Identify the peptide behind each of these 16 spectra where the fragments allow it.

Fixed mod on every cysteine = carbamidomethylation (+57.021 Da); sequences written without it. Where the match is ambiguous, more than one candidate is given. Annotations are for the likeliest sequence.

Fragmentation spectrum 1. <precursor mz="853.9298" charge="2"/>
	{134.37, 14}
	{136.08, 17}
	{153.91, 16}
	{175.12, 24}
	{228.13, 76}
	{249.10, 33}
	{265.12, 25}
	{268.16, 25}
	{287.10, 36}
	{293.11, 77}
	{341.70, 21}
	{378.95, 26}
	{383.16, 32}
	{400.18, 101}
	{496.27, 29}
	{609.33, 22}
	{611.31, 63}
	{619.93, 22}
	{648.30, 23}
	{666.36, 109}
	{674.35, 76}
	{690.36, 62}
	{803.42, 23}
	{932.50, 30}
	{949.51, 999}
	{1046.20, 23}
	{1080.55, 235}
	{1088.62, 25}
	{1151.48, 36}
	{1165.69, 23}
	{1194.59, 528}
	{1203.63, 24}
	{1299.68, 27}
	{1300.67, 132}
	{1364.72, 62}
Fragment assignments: 136.08 imm Y; 175.12 y1; 228.13 b2; 265.12 internal TY; 287.10 internal NN(+0.98)G; 383.16 b4-NH3; 400.18 b4; 609.33 y5; 666.36 y6; 674.35 y13-NH3²⁺; 932.50 y9-NH3; 949.51 y9; 1080.55 y10; 1194.59 y11
Assignment: LNN(+0.98)GINMPSVGLGTYR - 90%
Modified residues: deamidation on N3
Chemical formula: C73H119N21O24S
Precursor error: -0.4 ppm
Share of listed intensity explained: 75%
Species: Trichoplusia ni
Neutral mass: 1705.845 Da
Stretches of unproven order: L1-N2, N3-G4, P8-V10, L12-Y15

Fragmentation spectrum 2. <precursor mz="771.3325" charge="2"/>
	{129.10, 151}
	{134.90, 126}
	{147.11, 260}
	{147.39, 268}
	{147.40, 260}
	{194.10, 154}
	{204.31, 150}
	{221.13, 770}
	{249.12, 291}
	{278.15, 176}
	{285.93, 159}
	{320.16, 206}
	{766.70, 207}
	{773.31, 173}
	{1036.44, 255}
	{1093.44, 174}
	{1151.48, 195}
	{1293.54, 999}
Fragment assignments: 129.10 y1-H2O; 147.11 y1; 221.13 a2; 249.12 b2; 278.15 y2; 320.16 b3; 1036.44 y9; 1151.48 y10; 1293.54 y12
Assignment: TFAADANYSEATMK with a sodium ion in place of a proton (+21.982 Da); the site is not settled - 40%
Neutral mass: 1540.650 Da

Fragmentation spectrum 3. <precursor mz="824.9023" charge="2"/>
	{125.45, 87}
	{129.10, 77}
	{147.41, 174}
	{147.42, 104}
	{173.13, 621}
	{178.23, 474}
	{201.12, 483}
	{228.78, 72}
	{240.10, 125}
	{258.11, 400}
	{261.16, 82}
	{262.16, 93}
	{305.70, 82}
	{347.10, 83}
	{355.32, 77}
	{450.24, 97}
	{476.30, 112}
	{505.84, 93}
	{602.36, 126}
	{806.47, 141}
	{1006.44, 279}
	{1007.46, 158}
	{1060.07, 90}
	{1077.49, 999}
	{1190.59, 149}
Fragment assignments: 129.10 y1-H2O; 173.13 a2; 201.12 b2; 240.10 internal EQ-H2O; 258.11 internal EQ; 602.36 y5; 1006.44 y8; 1077.49 y9; 1190.59 y10
Assignment: TVEQIACDENVLEK at M+1 - 90%
Modified residues: only the fixed ones
Chemical formula: C68H114N18O27S
Share of listed intensity explained: 62%
Species: Trichoplusia ni
Neutral mass: 1647.790 Da (M+1 peak)
Stretches of unproven order: T1-V2, E3-Q4, C7-E9, N10-K14

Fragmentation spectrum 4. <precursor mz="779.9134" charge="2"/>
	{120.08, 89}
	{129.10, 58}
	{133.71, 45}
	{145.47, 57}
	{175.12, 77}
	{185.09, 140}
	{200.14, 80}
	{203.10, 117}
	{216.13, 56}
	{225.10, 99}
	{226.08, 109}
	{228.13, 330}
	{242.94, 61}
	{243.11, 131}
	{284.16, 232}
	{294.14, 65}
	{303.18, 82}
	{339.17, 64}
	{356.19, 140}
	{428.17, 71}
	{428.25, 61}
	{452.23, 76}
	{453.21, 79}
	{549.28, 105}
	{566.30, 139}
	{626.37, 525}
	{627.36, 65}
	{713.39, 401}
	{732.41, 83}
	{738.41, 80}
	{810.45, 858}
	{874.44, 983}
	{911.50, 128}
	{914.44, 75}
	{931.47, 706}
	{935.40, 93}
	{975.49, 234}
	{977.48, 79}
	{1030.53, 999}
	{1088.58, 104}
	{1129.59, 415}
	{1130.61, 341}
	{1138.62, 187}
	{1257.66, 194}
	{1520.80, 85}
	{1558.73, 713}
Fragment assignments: 175.12 y1; 185.09 b2-H2O; 203.10 b2; 284.16 b3-H2O; 428.25 internal TVQV; 626.37 y6; 713.39 y7; 914.44 y8-NH3; 931.47 y8; 1030.53 b9; 1129.59 y10; 1257.66 y11
Assignment: TTVQVVW(+31.99)SPPIGSR - 90%
Modified residues: dioxidation on W7
Chemical formula: C69H111N19O22
Precursor error: -1.8 ppm
Share of listed intensity explained: 40%
Species: Trichoplusia ni
Neutral mass: 1557.812 Da
Stretches of unproven order: P10-S13

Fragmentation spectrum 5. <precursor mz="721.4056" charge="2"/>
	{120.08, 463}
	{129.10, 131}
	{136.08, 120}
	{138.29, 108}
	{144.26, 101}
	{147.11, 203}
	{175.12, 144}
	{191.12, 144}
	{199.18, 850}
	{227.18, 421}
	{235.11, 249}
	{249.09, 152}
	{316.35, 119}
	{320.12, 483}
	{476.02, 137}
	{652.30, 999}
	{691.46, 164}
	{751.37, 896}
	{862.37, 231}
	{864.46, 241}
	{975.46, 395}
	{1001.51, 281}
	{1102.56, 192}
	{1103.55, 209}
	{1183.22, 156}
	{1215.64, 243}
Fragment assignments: 120.08 imm F; 129.10 y1-H2O; 147.11 y1; 199.18 a2; 227.18 b2; 652.30 y5; 691.46 b6; 751.37 y6; 864.46 y7; 1001.51 y8; 1102.56 y9; 1215.64 y10
Assignment: LIITHIVN(+0.98)ENFK - 80%; or LIITHIVNEN(+0.98)FK - 10%
Neutral mass: 1440.797 Da

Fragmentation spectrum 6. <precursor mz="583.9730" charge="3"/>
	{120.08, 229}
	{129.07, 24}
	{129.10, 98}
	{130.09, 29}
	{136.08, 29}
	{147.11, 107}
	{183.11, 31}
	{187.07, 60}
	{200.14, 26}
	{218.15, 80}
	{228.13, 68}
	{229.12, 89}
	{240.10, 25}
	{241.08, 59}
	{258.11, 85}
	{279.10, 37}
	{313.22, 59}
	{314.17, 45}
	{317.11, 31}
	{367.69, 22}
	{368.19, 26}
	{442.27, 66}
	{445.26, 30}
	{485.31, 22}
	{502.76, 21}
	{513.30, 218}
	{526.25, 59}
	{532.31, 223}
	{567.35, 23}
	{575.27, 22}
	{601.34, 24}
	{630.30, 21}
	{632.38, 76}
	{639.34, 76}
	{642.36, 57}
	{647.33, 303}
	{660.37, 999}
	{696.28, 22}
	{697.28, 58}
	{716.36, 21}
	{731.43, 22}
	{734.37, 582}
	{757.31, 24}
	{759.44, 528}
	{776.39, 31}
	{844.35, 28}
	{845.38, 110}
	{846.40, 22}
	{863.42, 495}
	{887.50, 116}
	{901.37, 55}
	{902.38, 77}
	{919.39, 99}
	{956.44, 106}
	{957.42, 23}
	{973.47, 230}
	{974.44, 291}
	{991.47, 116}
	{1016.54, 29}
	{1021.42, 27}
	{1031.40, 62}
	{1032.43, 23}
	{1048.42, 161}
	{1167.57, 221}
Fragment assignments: 120.08 imm F; 129.10 y1-H2O; 130.09 y1-NH3; 147.11 y1; 183.11 b2-NH3; 200.14 b2; 218.15 y2; 228.13 internal VQ; 240.10 internal QE-H2O; 258.11 internal QE; 313.22 b3; 317.11 internal N(+0.98)SN; 367.69 y7²⁺; 442.27 b4; 485.31 a5; 513.30 b5; 532.31 y5; 632.38 a6; 642.36 b6-H2O; 647.33 y6; 660.37 b6; 716.36 y7-H2O; 734.37 y7; 759.44 b7; 863.42 y8; 887.50 b8; 973.47 y9-H2O; 974.44 y9-NH3; 991.47 y9; 1016.54 b9
Assignment: KAIEAFVQESN(+0.98)SNIAK - 95%
Modified residues: deamidation on N11
Chemical formula: C76H124N20O27
Precursor error: +1.5 ppm
Share of listed intensity explained: 74%
Species: Trichoplusia ni
Neutral mass: 1748.897 Da
Stretches of unproven order: K1-A2, S12-I14

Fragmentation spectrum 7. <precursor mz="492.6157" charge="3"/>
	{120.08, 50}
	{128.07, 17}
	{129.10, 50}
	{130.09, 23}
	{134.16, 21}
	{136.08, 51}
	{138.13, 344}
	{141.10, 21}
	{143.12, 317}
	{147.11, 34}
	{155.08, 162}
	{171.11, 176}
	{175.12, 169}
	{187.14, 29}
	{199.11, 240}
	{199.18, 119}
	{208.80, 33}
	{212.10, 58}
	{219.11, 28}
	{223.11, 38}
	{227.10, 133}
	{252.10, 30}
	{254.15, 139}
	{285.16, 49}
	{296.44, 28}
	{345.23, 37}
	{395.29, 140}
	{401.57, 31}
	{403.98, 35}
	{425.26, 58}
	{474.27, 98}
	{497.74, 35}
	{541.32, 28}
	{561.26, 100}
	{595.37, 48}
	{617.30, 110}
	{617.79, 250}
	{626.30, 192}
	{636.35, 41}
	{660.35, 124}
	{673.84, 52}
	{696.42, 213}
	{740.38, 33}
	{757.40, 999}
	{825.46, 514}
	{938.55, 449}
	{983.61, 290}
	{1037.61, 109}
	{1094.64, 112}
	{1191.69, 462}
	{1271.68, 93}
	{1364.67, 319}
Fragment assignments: 143.12 a2; 171.11 b2; 175.12 y1; 254.15 internal PGV; 285.16 b3; 425.26 y3; 595.37 y5; 696.42 y6; 825.46 y7; 938.55 y8; 1037.61 y9; 1094.64 y10; 1191.69 y11
Assignment: AVNPGVIETGIHLR - 99%
Modified residues: none
Chemical formula: C65H110N20O19
Precursor error: -0.2 ppm
Share of listed intensity explained: 38%
Neutral mass: 1474.825 Da
Cleavage: one end was not made by the enzyme
Stretches of unproven order: A1-V2, G10-I11, H12-L13

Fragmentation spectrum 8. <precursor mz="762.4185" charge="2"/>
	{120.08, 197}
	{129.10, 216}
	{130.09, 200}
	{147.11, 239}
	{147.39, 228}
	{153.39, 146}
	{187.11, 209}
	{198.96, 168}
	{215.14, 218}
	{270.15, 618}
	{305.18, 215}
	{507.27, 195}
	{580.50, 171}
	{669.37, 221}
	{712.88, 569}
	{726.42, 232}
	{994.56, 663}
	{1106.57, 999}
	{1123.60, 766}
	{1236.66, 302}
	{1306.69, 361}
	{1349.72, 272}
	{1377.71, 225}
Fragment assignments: 129.10 y1-H2O; 130.09 y1-NH3; 147.11 y1; 187.11 b2; 215.14 internal TL; 270.15 b3-H2O; 305.18 y3; 669.37 y12²⁺; 712.88 y13²⁺; 994.56 y9; 1106.57 b10; 1123.60 y10; 1236.66 y11; 1306.69 b12; 1349.72 a13; 1377.71 b13
Assignment: VSTLEAQLLELSAK + a sodium ion in place of a proton (+21.982 Da) (site open) - 90%
Species: Trichoplusia ni
Neutral mass: 1522.822 Da

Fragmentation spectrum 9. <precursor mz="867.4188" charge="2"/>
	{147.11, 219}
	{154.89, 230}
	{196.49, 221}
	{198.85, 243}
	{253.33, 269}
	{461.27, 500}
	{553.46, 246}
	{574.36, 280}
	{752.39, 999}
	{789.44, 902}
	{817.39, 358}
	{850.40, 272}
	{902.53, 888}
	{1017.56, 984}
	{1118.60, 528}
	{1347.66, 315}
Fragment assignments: 147.11 y1; 461.27 y4; 574.36 y5; 789.44 y7; 902.53 y8; 1017.56 y9; 1118.60 y10
Assignment: TN(+0.98)GNNNTDINTINSIK - 60%; or TNGNN(+0.98)NTDINTINSIK - 15%; or TNGNNN(+0.98)TDINTINSIK - 15%
Species: Trichoplusia ni
Neutral mass: 1732.823 Da

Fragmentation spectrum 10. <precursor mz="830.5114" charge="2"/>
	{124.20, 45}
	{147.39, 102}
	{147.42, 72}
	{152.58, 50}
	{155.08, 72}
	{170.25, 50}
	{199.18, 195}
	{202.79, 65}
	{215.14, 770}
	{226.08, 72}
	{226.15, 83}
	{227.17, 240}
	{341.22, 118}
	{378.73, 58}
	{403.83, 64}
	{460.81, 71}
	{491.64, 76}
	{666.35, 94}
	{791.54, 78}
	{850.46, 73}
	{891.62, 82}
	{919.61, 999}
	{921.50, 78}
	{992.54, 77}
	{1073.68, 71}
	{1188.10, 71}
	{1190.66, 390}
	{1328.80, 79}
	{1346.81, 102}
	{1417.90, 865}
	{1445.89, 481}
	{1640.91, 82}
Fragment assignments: 155.08 internal PG; 199.18 a2; 215.14 y2; 227.17 b2; 791.54 b7; 919.61 b8; 1073.68 b10; 1328.80 b13-H2O; 1346.81 b13; 1445.89 b14
Assignment: LLIRPVVQPGVSSVPV - 90%
Modified residues: none
Chemical formula: C77H134N20O20
Precursor error: -0.0 ppm
Share of listed intensity explained: 53%
Neutral mass: 1659.008 Da
Cleavage: one end was not made by the enzyme
Stretches of unproven order: I3-V7, P9-G10, V11-S13, P15-V16

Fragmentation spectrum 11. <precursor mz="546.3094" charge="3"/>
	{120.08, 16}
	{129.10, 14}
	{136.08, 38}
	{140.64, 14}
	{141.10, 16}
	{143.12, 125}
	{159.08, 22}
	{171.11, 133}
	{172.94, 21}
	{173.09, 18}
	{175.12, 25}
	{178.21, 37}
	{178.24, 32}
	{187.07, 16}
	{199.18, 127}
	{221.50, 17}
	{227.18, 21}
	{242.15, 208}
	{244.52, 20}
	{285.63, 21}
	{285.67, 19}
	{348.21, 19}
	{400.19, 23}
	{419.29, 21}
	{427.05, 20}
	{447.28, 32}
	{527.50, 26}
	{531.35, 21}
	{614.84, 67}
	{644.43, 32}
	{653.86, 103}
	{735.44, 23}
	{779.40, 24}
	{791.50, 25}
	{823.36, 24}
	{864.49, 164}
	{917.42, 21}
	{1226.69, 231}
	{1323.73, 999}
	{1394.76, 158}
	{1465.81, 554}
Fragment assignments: -
Assignment: not identified
Neutral mass: 1635.906 Da

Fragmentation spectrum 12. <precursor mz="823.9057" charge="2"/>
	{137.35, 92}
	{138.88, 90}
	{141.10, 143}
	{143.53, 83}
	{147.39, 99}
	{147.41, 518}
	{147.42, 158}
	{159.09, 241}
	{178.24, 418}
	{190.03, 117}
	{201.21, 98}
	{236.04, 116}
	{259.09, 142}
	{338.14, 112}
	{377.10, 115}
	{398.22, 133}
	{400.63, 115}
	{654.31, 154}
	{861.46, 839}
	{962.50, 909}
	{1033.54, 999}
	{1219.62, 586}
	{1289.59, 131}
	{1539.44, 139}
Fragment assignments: 159.09 imm W; 259.09 b2; 338.14 b3-H2O; 861.46 y9; 962.50 y10; 1033.54 y11; 1219.62 y12
Assignment: EEPAWATGTVGMVAAR at M+1 - 90%
Modified residues: none
Chemical formula: C71H112N20O23S
Share of listed intensity explained: 58%
Species: Trichoplusia ni
Neutral mass: 1645.797 Da (M+1 peak)
Stretches of unproven order: P3-A4, G8-R16

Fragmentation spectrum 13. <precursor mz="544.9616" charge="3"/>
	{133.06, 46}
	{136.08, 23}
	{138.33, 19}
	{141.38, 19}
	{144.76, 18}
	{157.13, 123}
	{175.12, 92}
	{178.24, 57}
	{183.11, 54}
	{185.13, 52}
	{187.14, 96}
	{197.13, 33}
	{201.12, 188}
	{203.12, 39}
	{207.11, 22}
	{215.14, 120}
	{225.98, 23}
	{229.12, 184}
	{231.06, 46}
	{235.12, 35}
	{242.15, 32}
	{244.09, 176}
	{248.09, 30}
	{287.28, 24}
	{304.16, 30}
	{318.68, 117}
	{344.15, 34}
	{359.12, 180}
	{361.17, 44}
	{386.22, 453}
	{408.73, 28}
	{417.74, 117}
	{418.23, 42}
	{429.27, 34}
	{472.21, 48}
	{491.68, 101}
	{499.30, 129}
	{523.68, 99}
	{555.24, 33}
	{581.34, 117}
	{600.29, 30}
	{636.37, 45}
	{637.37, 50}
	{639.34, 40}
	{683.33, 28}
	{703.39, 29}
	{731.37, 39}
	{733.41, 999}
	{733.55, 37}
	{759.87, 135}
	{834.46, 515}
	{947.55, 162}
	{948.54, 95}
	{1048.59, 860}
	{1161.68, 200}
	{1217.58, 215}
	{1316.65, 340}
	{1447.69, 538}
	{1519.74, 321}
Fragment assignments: 175.12 y1; 187.14 internal IT-CO; 197.13 internal IT-H2O; 201.12 a2; 215.14 internal IT; 229.12 b2; 231.06 internal N(+0.98)D; 235.12 internal PH; 242.15 internal QI; 244.09 internal DQ; 318.68 y5²⁺; 344.15 b3; 359.12 internal N(+0.98)DQ; 386.22 y3; 408.73 y7-H2O²⁺; 417.74 y7²⁺; 429.27 internal ITIT; 472.21 b4; 499.30 y4; 581.34 y10²⁺; 636.37 y5; 733.41 y6; 834.46 y7; 947.55 y8; 1048.59 y9; 1161.68 y10
Assignment: IN(+0.98)DQITITPHIPNR - 98%
Modified residues: deamidation on N2
Chemical formula: C71H117N21O23
Precursor error: -0.1 ppm
Share of listed intensity explained: 64%
Neutral mass: 1631.863 Da
Stretches of unproven order: I1-N2, P12-N13

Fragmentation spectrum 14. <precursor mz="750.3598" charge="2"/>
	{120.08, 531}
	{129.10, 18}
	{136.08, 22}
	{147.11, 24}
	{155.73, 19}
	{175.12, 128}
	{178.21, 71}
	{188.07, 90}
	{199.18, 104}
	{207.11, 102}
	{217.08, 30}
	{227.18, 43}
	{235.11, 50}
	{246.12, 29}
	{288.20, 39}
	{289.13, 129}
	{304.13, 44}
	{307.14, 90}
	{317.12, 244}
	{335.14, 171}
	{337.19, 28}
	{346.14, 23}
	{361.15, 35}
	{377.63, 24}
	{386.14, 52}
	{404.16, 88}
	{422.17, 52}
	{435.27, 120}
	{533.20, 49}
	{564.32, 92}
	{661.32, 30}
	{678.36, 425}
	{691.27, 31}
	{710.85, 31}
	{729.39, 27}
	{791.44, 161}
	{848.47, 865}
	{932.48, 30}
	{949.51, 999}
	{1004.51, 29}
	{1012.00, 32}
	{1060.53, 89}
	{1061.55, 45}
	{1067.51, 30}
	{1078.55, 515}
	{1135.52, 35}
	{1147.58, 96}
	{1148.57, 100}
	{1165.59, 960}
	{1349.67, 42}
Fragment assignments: 120.08 imm F; 175.12 y1; 188.07 b2; 207.11 internal SF-CO; 217.08 internal SE; 235.11 internal SF; 288.20 y2; 307.14 a3; 317.12 b3-H2O; 335.14 b3; 404.16 b4-H2O; 422.17 b4; 435.27 y3; 533.20 b5-H2O; 564.32 y4; 678.36 y5; 691.27 b7-H2O; 848.47 y7; 932.48 y8-NH3; 949.51 y8; 1078.55 y9; 1147.58 y10-H2O; 1148.57 y10-NH3; 1165.59 y10
Assignment: (+43.01)-GSFSETGINEFLR - 85%
Modified residues: carbamylation on the N-terminus
Chemical formula: C65H98N18O23
Precursor error: -0.1 ppm
Share of listed intensity explained: 83%
Neutral mass: 1498.705 Da
Stretches of unproven order: G1-S2, G7-I8

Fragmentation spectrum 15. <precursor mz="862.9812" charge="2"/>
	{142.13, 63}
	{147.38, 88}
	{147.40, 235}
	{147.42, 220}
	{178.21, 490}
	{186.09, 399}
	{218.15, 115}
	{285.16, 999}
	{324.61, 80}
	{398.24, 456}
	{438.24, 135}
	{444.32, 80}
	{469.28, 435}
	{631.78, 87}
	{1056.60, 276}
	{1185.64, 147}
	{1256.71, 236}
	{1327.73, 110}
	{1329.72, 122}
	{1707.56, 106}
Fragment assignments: 186.09 b2; 218.15 y2; 285.16 b3; 398.24 b4; 444.32 y4; 469.28 b5; 1056.60 y11; 1185.64 y12; 1256.71 y13; 1327.73 y14
Assignment: (+43.01)-AAVIAAEGDAQAAVLLAK - 40%
Neutral mass: 1723.948 Da

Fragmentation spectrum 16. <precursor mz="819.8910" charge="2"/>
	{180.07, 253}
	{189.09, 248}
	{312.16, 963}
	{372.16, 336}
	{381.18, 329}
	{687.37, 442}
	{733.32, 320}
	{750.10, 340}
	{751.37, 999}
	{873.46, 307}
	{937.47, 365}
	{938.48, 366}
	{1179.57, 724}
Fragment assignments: 189.09 a2; 312.16 b3-H2O; 381.18 y3; 687.37 y6-CH4SO; 751.37 y6; 873.46 y8-CH4SO; 937.47 y8; 1179.57 y10
Assignment: DTIENQSVLEQSM(+15.99)K at M+1 - 85%
Modified residues: oxidation on M13
Chemical formula: C66H112N18O28S
Share of listed intensity explained: 73%
Species: Trichoplusia ni
Neutral mass: 1637.767 Da (M+1 peak)
Stretches of unproven order: D1-E4, N5-Q6, S7-V8, L9-Q11, S12-K14

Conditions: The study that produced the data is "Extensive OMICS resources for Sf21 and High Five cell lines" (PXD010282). The study covers Spodoptera frugiperda and Trichoplusia ni. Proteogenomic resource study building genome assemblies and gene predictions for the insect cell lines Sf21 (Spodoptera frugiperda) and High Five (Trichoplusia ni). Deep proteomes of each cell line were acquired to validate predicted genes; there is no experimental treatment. The protease used was trypsin. Where isotope peaks gave a fragment's charge, it was converted to its singly charged m/z.